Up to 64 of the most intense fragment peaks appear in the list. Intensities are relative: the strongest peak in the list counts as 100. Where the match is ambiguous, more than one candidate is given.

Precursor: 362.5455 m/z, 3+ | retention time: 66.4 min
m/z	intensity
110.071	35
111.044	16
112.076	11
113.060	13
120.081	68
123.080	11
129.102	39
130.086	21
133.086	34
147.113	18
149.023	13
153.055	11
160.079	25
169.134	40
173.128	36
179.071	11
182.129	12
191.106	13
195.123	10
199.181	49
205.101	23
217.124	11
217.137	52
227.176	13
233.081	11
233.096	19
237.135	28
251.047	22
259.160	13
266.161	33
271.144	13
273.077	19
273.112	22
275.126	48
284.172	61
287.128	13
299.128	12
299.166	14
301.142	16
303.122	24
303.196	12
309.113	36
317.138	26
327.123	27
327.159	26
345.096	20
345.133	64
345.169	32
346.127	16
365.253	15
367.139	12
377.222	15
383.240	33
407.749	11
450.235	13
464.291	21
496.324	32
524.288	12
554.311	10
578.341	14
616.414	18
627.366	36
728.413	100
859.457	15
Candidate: IIMTMIVHK
Certainty: secure
Close rivals: none
Formula: C49H88N12O11S2 | Calculated monoisotopic mass: 1084.6137 Da | Intensity explained: 31% | Taxon: Homo sapiens | Observed mass: 1084.615 Da
What each peak is:
m/z 147.113: y1
m/z 284.172: y2
m/z 383.240: y3
m/z 496.324: y4
m/z 627.366: y5
m/z 728.413: y6
m/z 859.457: y7
m/z 227.176: b2
m/z 129.102: y1-H2O
m/z 130.086: y1-NH3
m/z 266.161: y2-H2O
m/z 199.181: a2
m/z 110.071: imm H

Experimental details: Species sampled: Homo sapiens. Recorded for this sample: material: primary tumor tissue (colon); clinical group: gastrointestinal stromal tumor; extract: HLA class I peptides (W6/32 immunoprecipitation). Take into account that no protease digestion was applied to these peptides. The mass spectrometer was Orbitrap Ascend.